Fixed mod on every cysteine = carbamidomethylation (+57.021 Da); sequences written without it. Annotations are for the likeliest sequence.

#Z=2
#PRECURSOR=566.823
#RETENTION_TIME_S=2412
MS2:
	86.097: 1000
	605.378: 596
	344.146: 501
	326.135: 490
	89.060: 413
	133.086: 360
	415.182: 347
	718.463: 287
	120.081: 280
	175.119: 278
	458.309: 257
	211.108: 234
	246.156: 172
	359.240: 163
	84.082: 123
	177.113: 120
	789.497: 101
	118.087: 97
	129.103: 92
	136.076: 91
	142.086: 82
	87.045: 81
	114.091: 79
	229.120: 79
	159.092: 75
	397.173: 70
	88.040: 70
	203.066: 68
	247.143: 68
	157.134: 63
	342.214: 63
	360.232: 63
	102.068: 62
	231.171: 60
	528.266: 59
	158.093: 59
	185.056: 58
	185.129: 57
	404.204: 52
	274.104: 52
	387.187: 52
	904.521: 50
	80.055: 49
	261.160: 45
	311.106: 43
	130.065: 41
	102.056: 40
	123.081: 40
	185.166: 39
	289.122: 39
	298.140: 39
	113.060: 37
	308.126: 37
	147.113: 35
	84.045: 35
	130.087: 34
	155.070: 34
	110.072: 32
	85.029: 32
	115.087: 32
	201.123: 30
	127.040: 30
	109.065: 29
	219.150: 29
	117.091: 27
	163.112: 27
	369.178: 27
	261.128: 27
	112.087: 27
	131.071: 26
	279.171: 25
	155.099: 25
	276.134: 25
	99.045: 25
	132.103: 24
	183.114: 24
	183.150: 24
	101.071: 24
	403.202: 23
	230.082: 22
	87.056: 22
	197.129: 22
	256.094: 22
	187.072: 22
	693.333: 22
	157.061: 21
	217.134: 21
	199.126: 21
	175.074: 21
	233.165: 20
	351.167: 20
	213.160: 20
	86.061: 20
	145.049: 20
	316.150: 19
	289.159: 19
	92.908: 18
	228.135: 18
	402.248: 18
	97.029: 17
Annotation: 175.119 = y1 +R, 246.156 = y2 +A, 359.240 = y3 +L, 458.309 = y4 +V, 605.378 = y5 +F, 718.463 = y6 +L, 789.497 = y7 +A, 904.521 = y8 +D, 142.086 = b1 +(+27.99)-L, 229.120 = b2 +S, 344.146 = b3 +D, 415.182 = b4 +A, 528.266 = b5 +L, 158.093 = y1-NH3, 342.214 = y3-NH3, 211.108 = b2-H2O, 326.135 = b3-H2O, 397.173 = b4-H2O, 114.091 = a1, 201.123 = a2, 316.150 = a3, 387.187 = a4, 157.134 = int. AL-CO, 185.056 = int. SD-H2O, 185.129 = int. AL, 185.166 = int. VL-CO, 187.072 = int. DA, 203.066 = int. SD, 213.160 = int. VL, 219.150 = int. FV-CO, 233.165 = int. LF-CO, 247.143 = int. FV, 256.094 = int. SDA-H2O, 261.160 = int. LF, 274.104 = int. SDA, 360.232 = int. LFV, 86.097 = imm(L/I), 88.040 = imm(D), 112.087 = imm(R-NH3), 120.081 = imm(F)
Best match: (+27.99)-LSDALFVLAR, 0.90
PTMs: formylation on the N-terminus
Intensity explained: 67%
Protein: Corrinoid adenosyltransferase (yvqK, A0A0K2GBC6)
Position in protein: 167-176
Taxon: Nitrospira moscoviensis
Measured neutral mass: 1131.631 Da
Order not fixed by the main ion series: none

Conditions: The sample was sourced from Nitrospira moscoviensis. Sample conditions: strain: M-1; genome: NZ_CP011801.1; material: cells; medium: NOB mineral salts medium with nitrite; setting: membrane bioreactor, steady state; extract: membrane protein fraction (DDM solubilised). Peptides were produced with trypsin as the protease. The data come from Q Exactive.